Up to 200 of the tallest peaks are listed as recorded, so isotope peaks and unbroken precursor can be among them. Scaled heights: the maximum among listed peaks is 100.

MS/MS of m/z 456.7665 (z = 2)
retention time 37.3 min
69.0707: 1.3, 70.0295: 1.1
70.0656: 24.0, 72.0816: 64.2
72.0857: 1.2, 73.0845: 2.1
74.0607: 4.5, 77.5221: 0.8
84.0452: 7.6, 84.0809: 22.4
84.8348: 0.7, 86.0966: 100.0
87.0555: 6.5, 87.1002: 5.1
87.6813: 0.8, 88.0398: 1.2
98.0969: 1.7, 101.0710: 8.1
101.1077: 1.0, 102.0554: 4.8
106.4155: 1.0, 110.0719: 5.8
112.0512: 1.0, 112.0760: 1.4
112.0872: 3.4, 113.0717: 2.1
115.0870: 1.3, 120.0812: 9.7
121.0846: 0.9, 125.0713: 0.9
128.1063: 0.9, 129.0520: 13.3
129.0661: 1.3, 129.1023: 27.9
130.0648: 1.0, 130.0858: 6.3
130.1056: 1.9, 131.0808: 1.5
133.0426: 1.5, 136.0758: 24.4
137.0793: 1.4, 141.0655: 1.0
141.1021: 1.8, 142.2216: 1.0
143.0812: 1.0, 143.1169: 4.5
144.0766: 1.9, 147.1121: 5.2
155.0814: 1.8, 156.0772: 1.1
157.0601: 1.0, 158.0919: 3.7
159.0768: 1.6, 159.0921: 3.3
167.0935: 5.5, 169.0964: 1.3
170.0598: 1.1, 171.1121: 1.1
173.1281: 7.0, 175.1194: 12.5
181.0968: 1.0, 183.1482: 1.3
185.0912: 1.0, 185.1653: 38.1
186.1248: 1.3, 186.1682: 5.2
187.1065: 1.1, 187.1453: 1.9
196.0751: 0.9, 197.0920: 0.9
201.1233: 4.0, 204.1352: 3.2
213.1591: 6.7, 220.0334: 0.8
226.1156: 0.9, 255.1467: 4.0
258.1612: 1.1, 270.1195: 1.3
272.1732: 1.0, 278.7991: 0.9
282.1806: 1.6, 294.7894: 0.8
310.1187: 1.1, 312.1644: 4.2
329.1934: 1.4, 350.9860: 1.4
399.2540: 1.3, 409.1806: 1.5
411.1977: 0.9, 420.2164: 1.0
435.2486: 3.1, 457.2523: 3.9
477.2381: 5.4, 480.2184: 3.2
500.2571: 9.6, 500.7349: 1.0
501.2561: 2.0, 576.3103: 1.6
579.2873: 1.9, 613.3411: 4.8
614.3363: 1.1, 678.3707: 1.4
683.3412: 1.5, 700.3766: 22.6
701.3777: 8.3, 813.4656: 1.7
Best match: VISIGNGPR (confidence 99%)
Theoretical neutral mass: 911.5189 Da; Source protein: Adenylosuccinate synthetase (Tb11.02.1120, Q386E7); Organism: Trypanosoma brucei; Observed mass: 911.518 Da; Order not fixed by the main ion series: G5-N6
Explained peaks: {"175.1194": "y1", "272.1732": "y2", "329.1934": "y3", "500.2571": "y5", "613.3411": "y6", "700.3766": "y7", "813.4656": "y8", "213.1591": "b2", "158.0919": "y1-NH3", "255.1467": "y2-NH3", "312.1644": "y3-NH3", "683.3412": "y7-NH3", "282.1806": "b3-H2O", "185.1653": "a2", "143.1169": "internal-IG-CO", "155.0814": "internal-GP", "171.1121": "internal-IG", "173.1281": "internal-IS-CO", "201.1233": "internal-IS", "70.0656": "P immonium", "72.0816": "V immonium", "86.0966": "L/I immonium", "87.0555": "N immonium", "112.0872": "R-NH3 immonium", "73.0845": "V immonium 13C", "87.1002": "L/I immonium 13C", "186.1682": "a2 13C", "501.2561": "y5 13C", "701.3777": "y7 13C"}

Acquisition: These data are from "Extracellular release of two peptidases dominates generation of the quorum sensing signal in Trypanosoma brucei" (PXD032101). Source species: Trypanosoma brucei. Sample details: material: culture supernatant (released proteins); medium: Creek's Minimal Medium without serum; time: stumpy form; extract: acetone-precipitated protein, in-gel trypsin digest. Digestion of the proteins employed trypsin. The peptides were measured on Q Exactive.